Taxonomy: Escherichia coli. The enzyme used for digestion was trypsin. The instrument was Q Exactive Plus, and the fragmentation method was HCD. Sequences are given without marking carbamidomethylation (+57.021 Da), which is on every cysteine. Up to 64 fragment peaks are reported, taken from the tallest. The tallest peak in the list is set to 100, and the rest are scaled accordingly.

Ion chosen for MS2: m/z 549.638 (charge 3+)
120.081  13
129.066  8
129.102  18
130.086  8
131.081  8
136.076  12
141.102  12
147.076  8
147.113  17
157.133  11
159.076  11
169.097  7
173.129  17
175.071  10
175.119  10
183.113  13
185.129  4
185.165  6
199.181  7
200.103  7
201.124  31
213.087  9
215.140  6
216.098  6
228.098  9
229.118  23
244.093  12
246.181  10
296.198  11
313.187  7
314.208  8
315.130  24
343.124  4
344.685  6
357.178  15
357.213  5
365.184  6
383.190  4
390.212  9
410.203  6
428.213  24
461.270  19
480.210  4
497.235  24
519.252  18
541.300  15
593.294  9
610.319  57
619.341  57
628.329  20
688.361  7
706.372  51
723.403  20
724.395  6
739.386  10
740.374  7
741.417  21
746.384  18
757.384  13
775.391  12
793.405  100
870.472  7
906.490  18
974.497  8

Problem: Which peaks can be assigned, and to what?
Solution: 147.113 (y1+ +K), 246.181 (y2+ +V), 461.270 (y4+ +SQ), 619.341 (y6+ +AS), 706.372 (y7+ +S), 793.405 (y8+ +S), 906.490 (y9+ +L), 229.118 (b2+ +LD), 357.178 (b3+ +Q), 428.213 (b4+ +A), 541.300 (b5+ +I), 628.329 (b6+ +S), 741.417 (b7+ +L), 129.102 (y1-H2O+), 130.086 (y1-NH3+), 357.213 (y3-NH3+), 688.361 (y7-H2O+), 344.685 (y7-H2O++), 775.391 (y8-H2O+), 410.203 (b4-H2O+), 610.319 (b6-H2O+), 723.403 (b7-H2O+), 724.395 (b7-NH3+), 201.124 (a2+), 131.081 (int SA-CO), 147.076 (int SS-CO), 157.133 (int AI-CO), 159.076 (int SA), 175.071 (int SS), 185.129 (int AI), 200.103 (int QA), 216.098 (int SQ), 244.093 (int DQ), 296.198 (int ISL-H2O), 313.187 (int QAI), 314.208 (int ISL), 315.130 (int DQA)

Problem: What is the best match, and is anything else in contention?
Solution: LDQAISLLSSASSQVK - 0.99
Likely co-fragmented peptide: APDFLKDIGGLETNR (3+, m/z 549.29): 169.097 (b2+), 175.119 (y1+), 390.212 (y3+), 519.252 (y4+), 746.384 (y7+), 974.497 (y9+)